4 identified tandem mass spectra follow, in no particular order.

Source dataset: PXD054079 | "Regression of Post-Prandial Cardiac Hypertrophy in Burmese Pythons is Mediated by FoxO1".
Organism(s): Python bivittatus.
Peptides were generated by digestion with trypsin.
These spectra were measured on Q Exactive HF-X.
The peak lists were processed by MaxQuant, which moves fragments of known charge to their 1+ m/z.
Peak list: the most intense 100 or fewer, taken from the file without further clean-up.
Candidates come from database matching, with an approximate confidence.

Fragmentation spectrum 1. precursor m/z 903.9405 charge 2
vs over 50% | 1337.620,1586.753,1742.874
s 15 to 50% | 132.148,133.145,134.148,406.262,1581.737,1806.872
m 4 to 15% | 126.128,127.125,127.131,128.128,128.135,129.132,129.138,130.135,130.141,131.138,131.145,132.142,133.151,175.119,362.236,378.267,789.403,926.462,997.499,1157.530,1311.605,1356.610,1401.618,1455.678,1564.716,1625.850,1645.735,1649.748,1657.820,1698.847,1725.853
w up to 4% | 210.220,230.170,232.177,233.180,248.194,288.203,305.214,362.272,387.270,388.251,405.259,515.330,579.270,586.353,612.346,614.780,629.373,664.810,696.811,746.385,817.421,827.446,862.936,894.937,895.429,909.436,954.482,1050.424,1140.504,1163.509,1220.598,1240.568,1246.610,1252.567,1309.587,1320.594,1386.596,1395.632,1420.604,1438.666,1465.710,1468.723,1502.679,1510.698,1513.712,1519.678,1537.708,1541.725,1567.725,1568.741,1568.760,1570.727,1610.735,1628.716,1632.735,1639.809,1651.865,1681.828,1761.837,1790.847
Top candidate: [TMTpro]-TPM[Oxidation]C[Carbamidomethyl]AHC[Carbamidomethyl]NQVIR
Estimated confidence: 0.99
Other contenders: n/a
PTMs: a TMTpro tag on the N-terminus, oxidation on M3, carbamidomethylation on C4 and carbamidomethylation on C7
From protein: PDZ and LIM domain protein 5-like (LOC103062788, A0A9F2WB60)
Annotated peaks:
126.128,reporter
127.125,reporter
127.131,reporter
128.128,reporter
128.135,reporter
129.132,reporter
129.138,reporter
130.135,reporter
130.141,reporter
131.138,reporter
131.145,reporter
132.142,reporter
132.148,reporter
133.145,reporter
133.151,reporter
134.148,reporter
175.119,y1
288.203,y2
305.214,tag ion
378.267,a1
387.270,y3
406.262,b1
515.330,y4
579.270,y9^2+
586.353,b3-CH4SO
612.346,y5-NH3
629.373,y5
746.385,b4-CH4SO
789.403,y6
817.421,b5-CH4SO
894.937,precursor-H2O^2+
909.436,y7-NH3
926.462,y7
954.482,b6-CH4SO
997.499,y8
1140.504,y9-NH3
1157.530,y9
1240.568,y10-CH4SO
1337.620,y11-CH4SO
1356.610,b9-CH4SO
1401.618,y11
1420.604,b9
1455.678,b10-CH4SO
1519.678,b10
1568.760,b11-CH4SO
1806.872,precursor

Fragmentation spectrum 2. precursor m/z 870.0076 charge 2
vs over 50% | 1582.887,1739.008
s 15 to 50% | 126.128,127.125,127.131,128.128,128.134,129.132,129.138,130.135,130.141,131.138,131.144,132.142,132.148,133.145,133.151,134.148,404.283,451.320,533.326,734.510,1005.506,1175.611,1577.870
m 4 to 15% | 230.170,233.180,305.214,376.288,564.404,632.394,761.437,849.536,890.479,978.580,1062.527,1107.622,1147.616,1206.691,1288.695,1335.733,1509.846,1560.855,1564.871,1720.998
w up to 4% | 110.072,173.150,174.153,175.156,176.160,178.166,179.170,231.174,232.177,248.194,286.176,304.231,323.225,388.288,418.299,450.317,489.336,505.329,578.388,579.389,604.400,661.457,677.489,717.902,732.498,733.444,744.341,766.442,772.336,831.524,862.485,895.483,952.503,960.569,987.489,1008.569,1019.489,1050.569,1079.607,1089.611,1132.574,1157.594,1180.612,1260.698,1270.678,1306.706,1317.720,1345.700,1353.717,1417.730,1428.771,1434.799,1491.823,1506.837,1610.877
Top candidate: [TMTpro]-VEVEEDGLLK[TMTpro]
Estimated confidence: 0.99
Other contenders: n/a
PTMs: a TMTpro tag on the N-terminus and a TMTpro tag on K10
From protein: DnaJ homolog subfamily B member 6 isoform X1 (DNAJB6, A0A9F2PLN2)
Annotated peaks:
126.128,reporter
127.125,reporter
127.131,reporter
128.128,reporter
128.134,reporter
129.132,reporter
129.138,reporter
130.135,reporter
130.141,reporter
131.138,reporter
131.144,reporter
132.142,reporter
132.148,reporter
133.145,reporter
133.151,reporter
134.148,reporter
305.214,tag ion
376.288,a1
404.283,b1
451.320,y1
505.329,a2
533.326,b2
564.404,y2
604.400,a3
632.394,b3
677.489,y3
733.444,a4
734.510,y4
761.437,b4
831.524,y5-H2O
849.536,y5
862.485,a5
890.479,b5
960.569,y6-H2O
978.580,y6
987.489,b6-H2O
1005.506,b6
1062.527,b7
1089.611,y7-H2O
1107.622,y7
1147.616,a8
1157.594,b8-H2O
1175.611,b8
1206.691,y8
1260.698,a9
1270.678,b9-H2O
1288.695,b9
1317.720,y9-H2O
1335.733,y9
1739.008,precursor

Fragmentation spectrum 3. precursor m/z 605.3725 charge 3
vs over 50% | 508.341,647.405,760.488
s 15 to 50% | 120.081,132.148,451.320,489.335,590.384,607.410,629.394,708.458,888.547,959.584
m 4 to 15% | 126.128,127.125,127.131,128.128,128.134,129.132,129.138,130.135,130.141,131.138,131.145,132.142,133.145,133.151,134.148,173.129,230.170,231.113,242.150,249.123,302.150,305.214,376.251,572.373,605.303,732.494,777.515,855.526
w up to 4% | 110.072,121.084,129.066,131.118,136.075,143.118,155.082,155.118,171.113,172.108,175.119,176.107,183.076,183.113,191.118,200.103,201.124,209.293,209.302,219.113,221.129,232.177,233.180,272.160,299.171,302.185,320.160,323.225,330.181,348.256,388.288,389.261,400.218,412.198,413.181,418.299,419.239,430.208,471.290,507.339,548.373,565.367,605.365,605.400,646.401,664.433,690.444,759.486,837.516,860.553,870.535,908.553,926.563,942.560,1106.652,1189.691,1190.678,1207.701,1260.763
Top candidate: [TMTpro]-AITGLQAFTVGK[TMTpro]
Estimated confidence: 0.99
Other contenders: n/a
PTMs: a TMTpro tag on the N-terminus and a TMTpro tag on K12
From protein: Glutaryl-CoA dehydrogenase, mitochondrial (GCDH, A0A9F2R063)
Annotated peaks:
120.081,F immonium
121.084,F immonium isotope
126.128,reporter
127.125,reporter
127.131,reporter
128.128,reporter
128.134,reporter
129.132,reporter
129.138,reporter
130.135,reporter
130.141,reporter
131.138,reporter
131.145,reporter
132.142,reporter
132.148,reporter
133.145,reporter
133.151,reporter
134.148,reporter
143.118,internal GL-CO
171.113,internal GL
172.108,internal QA-CO
173.129,internal TV-CO
183.113,internal TV-H2O
191.118,internal AF-CO
200.103,internal QA
201.124,internal TV
219.113,internal AF
221.129,internal FT-CO
231.113,internal FT-H2O
242.150,internal LQ
249.123,internal FT
272.160,internal ITG
299.171,internal GLQ
302.150,internal AFT-H2O
305.214,tag ion
320.160,internal AFT
348.256,a1
376.251,b1
400.218,internal TGLQ
451.320,y1
489.335,b2
508.341,y2
572.373,b3-H2O
590.384,b3
607.410,y3
629.394,b4-H2O
647.405,b4
690.444,y4-H2O
708.458,y4
732.494,a5
760.488,b5
837.516,y5-H2O
855.526,y5
860.553,a6
870.535,b6-H2O
888.547,b6
908.553,y6-H2O
926.563,y6
942.560,b7-NH3
959.584,b7
1106.652,b8
1189.691,b9-H2O
1190.678,b9-NH3
1207.701,b9

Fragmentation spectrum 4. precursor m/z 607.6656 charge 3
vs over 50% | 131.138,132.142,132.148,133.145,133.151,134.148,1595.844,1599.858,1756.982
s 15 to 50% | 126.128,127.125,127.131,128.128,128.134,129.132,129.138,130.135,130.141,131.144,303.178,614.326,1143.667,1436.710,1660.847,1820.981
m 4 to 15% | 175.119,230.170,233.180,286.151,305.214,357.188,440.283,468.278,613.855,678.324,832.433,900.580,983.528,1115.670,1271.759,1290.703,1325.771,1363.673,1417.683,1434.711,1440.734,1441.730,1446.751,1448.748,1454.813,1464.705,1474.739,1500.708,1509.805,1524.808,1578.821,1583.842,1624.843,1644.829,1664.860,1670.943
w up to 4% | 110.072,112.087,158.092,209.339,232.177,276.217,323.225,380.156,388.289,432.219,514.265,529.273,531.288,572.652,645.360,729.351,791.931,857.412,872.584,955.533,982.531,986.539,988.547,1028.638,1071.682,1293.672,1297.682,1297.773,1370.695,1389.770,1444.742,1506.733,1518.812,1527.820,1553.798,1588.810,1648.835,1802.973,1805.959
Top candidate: [TMTpro]-YK[TMTpro]QDM[Oxidation]VEQR
Estimated confidence: 0.99
Other contenders: n/a
PTMs: a TMTpro tag on the N-terminus, a TMTpro tag on K2 and oxidation on M5
From protein: Large ribosomal subunit protein mL39 (MRPL39, A0A9F2RC17)
Annotated peaks:
112.087,R-NH3 immonium
126.128,reporter
127.125,reporter
127.131,reporter
128.128,reporter
128.134,reporter
129.132,reporter
129.138,reporter
130.135,reporter
130.141,reporter
131.138,reporter
131.144,reporter
132.142,reporter
132.148,reporter
133.145,reporter
133.151,reporter
134.148,reporter
158.092,y1-NH3
175.119,y1
286.151,y2-NH3
303.178,y2
305.214,tag ion
432.219,y3
440.283,a1
468.278,b1
514.265,y4-NH3
531.288,y4
614.326,y5-CH4SO
678.324,y5
729.351,y6-CH4SO
857.412,y7-CH4SO
872.584,a2
900.580,b2
1028.638,b3
1115.670,a4
1143.667,b4
1290.703,b5
1325.771,b6-CH4SO
1389.770,b6
1454.813,b7-CH4SO
1518.812,b7
1820.981,precursor